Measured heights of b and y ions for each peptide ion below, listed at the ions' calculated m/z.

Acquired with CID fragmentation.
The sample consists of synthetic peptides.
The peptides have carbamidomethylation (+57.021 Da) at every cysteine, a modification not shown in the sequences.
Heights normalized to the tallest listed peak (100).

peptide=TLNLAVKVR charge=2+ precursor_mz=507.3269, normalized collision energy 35
<pre>
175.119:9 y1
215.139:16 b2
274.187:10 y2
286.698:3 y5++
329.182:20 b3
343.240:5 y6++
370.737:1 b7++
400.261:80 y7++
402.282:28 y3
442.266:12 b4
456.803:19 y8++
501.351:21 y4
513.303:3 b5
572.388:100 y5
612.372:6 b6
685.472:38 y6
799.515:83 y7
839.535:9 b8
</pre>

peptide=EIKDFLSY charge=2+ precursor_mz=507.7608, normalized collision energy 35
<pre>
182.081:85 y1
243.134:3 b2
269.113:100 y2
382.197:6 y3
417.224:14 b7++
443.239:1 y7++
486.256:5 b4
529.266:2 y4
633.324:1 b5
644.293:5 y5
746.408:13 b6
772.388:16 y6
833.440:37 b7
</pre>

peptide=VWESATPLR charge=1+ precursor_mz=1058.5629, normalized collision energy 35
<pre>
385.256:9 y3
415.198:2 b3
486.303:4 y4
502.230:1 b4
557.341:5 y5
573.267:3 b5
644.373:100 y6
674.314:5 b6
773.415:5 y7
884.451:3 b8
959.495:3 y8
</pre>

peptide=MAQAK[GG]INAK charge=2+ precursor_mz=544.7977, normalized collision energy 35
<pre>
203.085:11 b2
218.150:8 y2
322.663:1 b5++
331.143:29 b3
332.193:37 y3
344.211:2 y5++
379.730:2 y6++
402.181:17 b4
436.226:33 b7++
443.759:54 y7++
445.277:62 y4
471.745:3 b8++
479.277:38 y8++
644.318:36 b5
687.415:59 y5
757.403:29 b6
758.452:100 y6
871.445:11 b7
886.510:38 y7
942.483:18 b8
957.548:9 y8
</pre>

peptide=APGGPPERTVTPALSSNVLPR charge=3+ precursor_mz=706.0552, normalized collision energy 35
<pre>
272.172:17 y2
283.140:6 b4
385.256:14 y3
432.222:8 b9++
443.261:5 y8++
481.756:24 b10++
484.324:14 y4
527.306:97 y10++
532.280:53 b11++
577.830:31 y11++
580.807:16 b12++
598.367:20 y5
606.288:6 b7
616.325:52 b13++
627.364:2 y12++
672.867:87 b14++
685.399:84 y6
716.383:10 b15++
759.899:8 b16++
772.431:100 y7
816.921:21 b17++
820.460:2 y15++
863.437:4 b9
866.455:32 b18++
868.986:13 y16++
885.515:23 y8
917.513:50 y17++
922.997:52 b19++
946.023:14 y18++
956.552:9 y9
962.505:26 b10
974.534:70 y19++
1023.061:2 y20++
1053.605:56 y10
1063.553:53 b11
1154.653:14 y11
1160.606:12 b12
1231.643:6 b13
</pre>

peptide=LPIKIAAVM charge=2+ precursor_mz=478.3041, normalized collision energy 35
<pre>
150.058:18 y1
211.144:6 b2
249.127:10 y2
318.726:1 b6++
320.164:3 y3
324.228:3 b3
354.244:4 b7++
373.236:2 y7++
391.201:3 y4
403.779:33 b8++
421.762:100 y8++
452.323:2 b4
565.407:4 b5
632.380:9 y6
636.444:12 b6
707.481:27 b7
745.464:19 y7
806.550:72 b8
842.517:7 y8
</pre>

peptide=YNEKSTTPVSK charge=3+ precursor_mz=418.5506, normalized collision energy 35
<pre>
215.637:34 y4++
234.145:4 y2
266.160:5 y5++
278.114:10 b2
311.645:1 b5++
333.213:4 y3
362.169:3 b6++
407.156:100 b3
412.693:8 b7++
424.248:1 y8++
430.266:65 y4
488.769:17 y9++
510.753:2 b9++
531.314:7 y5
535.251:2 b4
545.791:35 y10++
632.361:2 y6
719.393:3 y7
723.331:3 b6
824.378:8 b7
</pre>

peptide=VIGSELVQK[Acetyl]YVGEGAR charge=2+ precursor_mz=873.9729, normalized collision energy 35
<pre>
303.178:20 y3
357.213:4 b4
432.220:15 y4
486.256:9 b5
489.242:100 y5
525.272:1 y9++
574.807:2 y10++
588.310:48 y6
599.340:14 b6
631.349:2 y11++
695.870:3 y12++
698.408:26 b7
722.888:2 b13++
739.386:3 y13++
751.373:78 y7
767.897:14 y14++
786.917:1 b15++
824.439:6 y15++
826.467:17 b8
921.479:47 y8
996.572:37 b9
1049.537:97 y9
1148.606:40 y10
1159.636:30 b10
1258.704:75 b11
1261.690:23 y11
1315.726:15 b12
1390.733:9 y12
1444.768:25 b13
1501.790:4 b14
1534.786:8 y14
1572.827:12 b15
</pre>

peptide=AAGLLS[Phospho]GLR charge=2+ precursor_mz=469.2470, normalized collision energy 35
<pre>
143.081:12 b2
175.119:14 y1
200.103:20 b3
288.203:2 y2
313.187:54 b4
345.224:17 y3
369.699:5 y6++
398.210:96 y7++
426.271:37 b5
433.728:30 y8++
512.223:55 y4
593.269:1 b6
625.307:100 y5
650.291:1 b7
738.391:8 y6
763.375:5 b8
795.412:76 y7
</pre>